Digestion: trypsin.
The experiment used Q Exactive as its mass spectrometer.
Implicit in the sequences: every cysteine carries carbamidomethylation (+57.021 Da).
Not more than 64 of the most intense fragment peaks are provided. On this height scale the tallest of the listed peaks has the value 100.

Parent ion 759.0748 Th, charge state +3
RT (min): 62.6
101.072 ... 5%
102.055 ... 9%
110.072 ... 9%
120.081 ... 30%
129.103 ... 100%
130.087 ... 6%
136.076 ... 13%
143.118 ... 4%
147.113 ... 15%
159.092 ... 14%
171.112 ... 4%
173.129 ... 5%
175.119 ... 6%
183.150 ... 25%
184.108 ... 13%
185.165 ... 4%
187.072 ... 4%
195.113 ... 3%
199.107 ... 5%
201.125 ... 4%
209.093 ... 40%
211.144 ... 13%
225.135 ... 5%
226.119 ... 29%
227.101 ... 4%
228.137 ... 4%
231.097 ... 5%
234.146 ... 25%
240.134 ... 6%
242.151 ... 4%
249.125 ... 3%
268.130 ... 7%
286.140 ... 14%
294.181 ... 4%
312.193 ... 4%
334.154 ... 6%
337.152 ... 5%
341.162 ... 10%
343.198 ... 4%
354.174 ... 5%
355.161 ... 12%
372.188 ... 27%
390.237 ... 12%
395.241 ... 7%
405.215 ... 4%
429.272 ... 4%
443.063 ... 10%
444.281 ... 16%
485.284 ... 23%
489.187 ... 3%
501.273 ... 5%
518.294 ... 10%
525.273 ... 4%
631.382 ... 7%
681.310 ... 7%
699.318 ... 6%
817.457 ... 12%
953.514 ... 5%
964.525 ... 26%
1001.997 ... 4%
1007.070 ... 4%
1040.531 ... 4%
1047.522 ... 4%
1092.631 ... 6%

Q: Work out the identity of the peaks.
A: imm. Q (101.072), imm. E (102.055), imm. F (120.081), y1-H2O (129.103), y1-NH3 (130.087), y1 (147.113), imm. W (159.092), b2-H2O (225.135), b2-NH3 (226.119), y2 (234.146), int. PLT-H2O (294.181), int. PLT (312.193), b3-H2O (354.174), b3-NH3 (355.161), b3 (372.188), y4 (390.237), int. TEEE (489.187), y5-NH3 (501.273), y5 (518.294), y6 (631.382), int. PLTEEE (699.318), y7 (817.457), y8 (964.525), y9 (1092.631)

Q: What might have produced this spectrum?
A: NKEPLTEEEIKFWIQGVSK
Confidence in the match: 0.99
Alternatives: nothing close

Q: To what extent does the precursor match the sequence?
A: The m/z calculates to 759.0705, so the error is +5.7 ppm.

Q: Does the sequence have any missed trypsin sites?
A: 2, after K2 and K11.

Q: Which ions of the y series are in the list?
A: y1, y2, y4, y5, y6, y7, y8 and y9.

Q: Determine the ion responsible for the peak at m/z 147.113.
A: The peak at m/z 147.113 is assigned to y1, which represents the last residue (K), charge 1+.